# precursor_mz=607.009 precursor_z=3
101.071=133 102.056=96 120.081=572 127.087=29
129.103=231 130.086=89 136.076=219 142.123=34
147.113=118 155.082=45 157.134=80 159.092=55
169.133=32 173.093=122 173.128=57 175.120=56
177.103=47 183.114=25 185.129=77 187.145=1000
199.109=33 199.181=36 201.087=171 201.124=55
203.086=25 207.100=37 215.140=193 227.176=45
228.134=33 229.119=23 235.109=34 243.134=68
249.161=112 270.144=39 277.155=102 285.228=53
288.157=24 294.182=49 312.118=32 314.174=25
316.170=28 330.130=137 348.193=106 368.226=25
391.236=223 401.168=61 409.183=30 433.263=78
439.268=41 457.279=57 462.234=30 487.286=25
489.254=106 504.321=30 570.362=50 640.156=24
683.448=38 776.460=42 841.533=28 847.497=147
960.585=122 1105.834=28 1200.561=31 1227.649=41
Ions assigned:
147.113,y1
294.182,y2
391.236,y3
504.321,y4
776.460,y7
847.497,y8
960.585,y9
215.140,b2
129.103,y1-H2O
130.086,y1-NH3
277.155,y2-NH3
487.286,y4-NH3
187.145,a2
157.134,internal LA-CO
173.093,internal AE-CO
185.129,internal LA
199.181,internal LL-CO
201.087,internal AE
203.086,internal AM
227.176,internal LL
312.118,internal AEE-H2O
314.174,internal LAE
316.170,internal AML
330.130,internal AEE
401.168,internal AEEA
102.056,imm. E
120.081,imm. F
ID: TLAEEAMLLAGSKLPFK [almost certain]
Molecular formula: C83H139N19O24S | Theoretical neutral mass: 1817.9961 Da | Cleavages seen: 8 of 16 | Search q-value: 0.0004 | Protein: Large ribosomal subunit protein uL16 (rplP, A0A0B7GX64) | Location: 113-129 | Measured neutral mass: 1818.005 Da

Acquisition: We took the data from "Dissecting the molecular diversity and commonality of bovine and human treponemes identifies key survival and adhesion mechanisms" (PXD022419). The sample: material: cell pellet. Peptides were generated by digestion with trypsin. The peptides were measured on Q Exactive.